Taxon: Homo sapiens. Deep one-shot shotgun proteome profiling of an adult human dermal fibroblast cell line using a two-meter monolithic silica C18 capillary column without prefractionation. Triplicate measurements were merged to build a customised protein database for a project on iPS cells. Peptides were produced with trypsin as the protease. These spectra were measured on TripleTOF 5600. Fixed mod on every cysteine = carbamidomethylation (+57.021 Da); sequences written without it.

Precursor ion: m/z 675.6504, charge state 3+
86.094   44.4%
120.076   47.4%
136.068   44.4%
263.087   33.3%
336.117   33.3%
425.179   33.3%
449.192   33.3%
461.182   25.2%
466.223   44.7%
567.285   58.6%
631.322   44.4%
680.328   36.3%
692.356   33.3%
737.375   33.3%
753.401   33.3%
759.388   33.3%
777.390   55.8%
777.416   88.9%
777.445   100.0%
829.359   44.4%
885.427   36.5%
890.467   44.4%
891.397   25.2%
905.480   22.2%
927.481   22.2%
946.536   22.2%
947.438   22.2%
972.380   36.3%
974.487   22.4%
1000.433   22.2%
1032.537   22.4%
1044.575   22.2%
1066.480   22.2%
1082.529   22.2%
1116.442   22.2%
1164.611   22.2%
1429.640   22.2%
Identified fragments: 466.223: y4 | 567.285: y5 +T | 777.416: y7 +PI | 336.117: b3 +DGY | 449.192: b4 +I | 972.380: b8 | 759.388: y7-H2O | 425.179: internal-FNY | 86.094: immonium L/I
ID: DGYIMMFNYLPITFGDK [0.90]
Mods: none
Formula: C95H137N19O26S2
Calculated monoisotopic mass: 2023.9424 Da
Bond coverage: 6 of 16
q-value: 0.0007
Organism: Homo sapiens
Observed mass: 2023.929 Da
Stretches of unproven order: D1-Y3, M5-N8, Y9-L10, P11-I12, F14-K17